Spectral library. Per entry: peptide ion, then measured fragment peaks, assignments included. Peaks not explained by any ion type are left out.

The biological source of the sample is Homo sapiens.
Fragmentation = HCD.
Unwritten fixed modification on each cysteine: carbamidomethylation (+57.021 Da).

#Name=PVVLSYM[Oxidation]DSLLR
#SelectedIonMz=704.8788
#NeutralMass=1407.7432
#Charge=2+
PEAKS
169.133 ... 82 [a2]
171.149 ... 1 [internal VV-CO]
175.119 ... 8 [y1]
185.165 ... 6 [internal VL-CO]
197.128 ... 100 [b2]
199.144 ... 2 [internal VV]
213.160 ... 4 [internal VL]
288.201 ... 3 [y2]
296.197 ... 67 [b3]
300.192 ... 2 [internal VLS]
381.286 ... 9 [a4]
401.288 ... 2 [y3]
409.281 ... 12 [b4]
468.318 ... 2 [a5]
478.303 ... 2 [b5-H2O]
488.319 ... 16 [y4]
496.314 ... 5 [b5]
557.282 ... 2 [y9++]
603.348 ... 7 [y5]
672.876 ... 3 [precursor-CH4SO++]
686.383 ... 6 [y6-CH4SO]
750.380 ... 10 [y6]
849.448 ... 13 [y7-CH4SO]
913.442 ... 19 [y7]
936.478 ... 37 [y8-CH4SO]
982.469 ... 2 [y8-H2O]
1000.476 ... 60 [y8]
1049.562 ... 33 [y9-CH4SO]
1113.560 ... 45 [y9]
1148.632 ... 32 [y10-CH4SO]
1212.630 ... 48 [y10]
1247.703 ... 4 [y11-CH4SO]
1311.705 ... 6 [y11]
Probability: 99%

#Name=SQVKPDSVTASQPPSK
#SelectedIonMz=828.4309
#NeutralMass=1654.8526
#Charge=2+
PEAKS
101.071 ... 2 [imm. Q]
129.102 ... 55 [y1-H2O]
147.113 ... 3 [y1]
199.072 ... 5 [b2-NH3]
213.087 ... 1 [internal PD]
216.097 ... 100 [b2]
228.170 ... 30 [internal VK]
234.145 ... 3 [y2]
282.145 ... 3 [internal PPS]
297.157 ... 2 [b3-H2O]
300.121 ... 2 [internal PDS]
315.165 ... 32 [b3]
331.196 ... 12 [y3]
399.189 ... 1 [internal PDSV]
410.241 ... 6 [y4-H2O]
428.250 ... 79 [y4]
539.283 ... 2 [y5-NH3]
556.311 ... 2 [y5]
607.310 ... 4 [y12++]
643.338 ... 7 [y6]
655.343 ... 3 [b6]
662.850 ... 3 [y13-NH3++]
663.344 ... 3 [b13++]
671.353 ... 12 [y13++]
714.384 ... 3 [y7]
815.422 ... 6 [y8]
819.924 ... 2 [precursor-NH3++]
841.443 ... 3 [b8]
1001.531 ... 6 [y10]
1013.524 ... 3 [b10]
1100.560 ... 2 [b11]
1116.549 ... 3 [y11]
1195.602 ... 3 [y12-H2O]
1196.586 ... 4 [y12-NH3]
1210.612 ... 2 [b12-H2O]
1213.604 ... 58 [y12]
1228.620 ... 10 [b12]
1341.706 ... 4 [y13]
Probability: 99%

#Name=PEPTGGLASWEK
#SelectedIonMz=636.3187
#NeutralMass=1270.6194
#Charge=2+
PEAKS
129.103 ... 14 [y1-H2O]
130.086 ... 3 [y1-NH3]
147.114 ... 14 [y1]
171.114 ... 11 [internal GL]
199.109 ... 76 [a2]
227.104 ... 63 [b2]
242.151 ... 4 [internal GLA]
426.236 ... 3 [internal PTGGL]
462.240 ... 5 [y3]
523.273 ... 79 [y10++]
549.270 ... 12 [y4]
620.307 ... 12 [y5]
733.391 ... 12 [y6]
847.434 ... 31 [y8]
948.488 ... 18 [y9]
1027.525 ... 4 [y10-H2O]
1045.539 ... 100 [y10]
1174.577 ... 4 [y11]
Probability: 99%

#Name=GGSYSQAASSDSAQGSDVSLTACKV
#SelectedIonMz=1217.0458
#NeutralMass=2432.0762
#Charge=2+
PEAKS
101.072 ... 7 [imm. Q]
133.043 ... 27 [imm. C(cam)]
136.076 ... 100 [imm. Y]
184.073 ... 5 [b3-H2O]
198.087 ... 6 [internal SQ-H2O]
200.104 ... 5 [internal QA]
202.083 ... 17 [b3]
216.099 ... 20 [internal SQ]
223.108 ... 21 [internal SY-CO]
232.075 ... 18 [internal AC]
233.092 ... 5 [internal SY-H2O]
246.182 ... 36 [y2]
251.103 ... 8 [internal SY]
269.125 ... 8 [internal SQA-H2O]
287.136 ... 18 [internal SQA]
289.134 ... 45 [internal CK]
333.124 ... 8 [internal TAC]
347.136 ... 5 [b4-H2O]
360.169 ... 5 [internal ACK]
406.214 ... 38 [y3]
424.182 ... 5 [a5]
434.169 ... 6 [b5-H2O]
446.206 ... 6 [internal LTAC]
452.184 ... 14 [b5]
477.249 ... 18 [y4]
578.296 ... 40 [y5]
651.272 ... 8 [b7]
691.383 ... 19 [y6]
704.296 ... 5 [b8-H2O]
778.417 ... 35 [y7]
877.490 ... 11 [y8]
992.512 ... 7 [y9]
1136.557 ... 19 [y11]
1247.607 ... 5 [y12-NH3]
1422.704 ... 5 [y14]
Probability: 99%

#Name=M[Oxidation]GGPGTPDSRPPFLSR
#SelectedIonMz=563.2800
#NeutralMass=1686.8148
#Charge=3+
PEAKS
120.081 ... 12 [imm. F]
141.066 ... 8 [b2-CH4SO]
155.081 ... 7 [internal GP]
175.119 ... 13 [y1]
177.069 ... 9 [a2]
198.087 ... 10 [b3-CH4SO]
201.123 ... 7 [internal LS]
205.064 ... 53 [b2]
262.085 ... 23 [b3]
480.274 ... 100 [y8++]
541.945 ... 10 [precursor-CH4SO+++]
557.604 ... 9 [precursor-NH3+++]
586.313 ... 70 [y10++]
636.834 ... 8 [y11++]
704.864 ... 8 [y13-H2O++]
713.874 ... 82 [y13++]
716.411 ... 13 [y6]
742.386 ... 28 [y14++]
770.897 ... 24 [y15++]
Probability: 99%